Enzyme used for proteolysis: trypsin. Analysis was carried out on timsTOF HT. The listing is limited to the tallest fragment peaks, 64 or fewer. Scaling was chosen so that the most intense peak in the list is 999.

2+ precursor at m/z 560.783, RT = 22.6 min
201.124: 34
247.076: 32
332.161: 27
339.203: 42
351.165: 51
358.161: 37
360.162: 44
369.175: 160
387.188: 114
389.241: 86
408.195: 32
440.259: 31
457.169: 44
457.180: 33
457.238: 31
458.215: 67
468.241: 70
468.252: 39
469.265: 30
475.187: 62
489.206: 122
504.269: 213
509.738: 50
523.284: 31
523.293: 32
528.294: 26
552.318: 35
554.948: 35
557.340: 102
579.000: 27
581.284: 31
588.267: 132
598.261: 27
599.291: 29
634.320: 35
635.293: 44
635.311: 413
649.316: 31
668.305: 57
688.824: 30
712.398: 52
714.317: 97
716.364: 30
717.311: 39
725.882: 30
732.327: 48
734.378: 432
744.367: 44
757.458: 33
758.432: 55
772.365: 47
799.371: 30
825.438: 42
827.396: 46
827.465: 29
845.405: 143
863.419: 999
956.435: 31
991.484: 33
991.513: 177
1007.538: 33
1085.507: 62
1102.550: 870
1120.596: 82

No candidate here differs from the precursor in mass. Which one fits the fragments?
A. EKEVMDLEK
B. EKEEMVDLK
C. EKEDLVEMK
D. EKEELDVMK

A = EKEVMDLEK.

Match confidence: very high
Peaks accounted for:
y3 389.241
y4 504.269
y5 635.311
y6 734.378
y7 863.419
y8 991.513
b3 387.188
b6 732.327
b7 845.405
y6-H2O 716.364
b3-H2O 369.175
b4-H2O 468.241
b5-H2O 599.291
b6-H2O 714.317
b7-H2O 827.396
b8-H2O 956.435
internal MD 247.076
internal DLE 358.161
internal EVM 360.162
internal EVMD 475.187
internal MDLE 489.206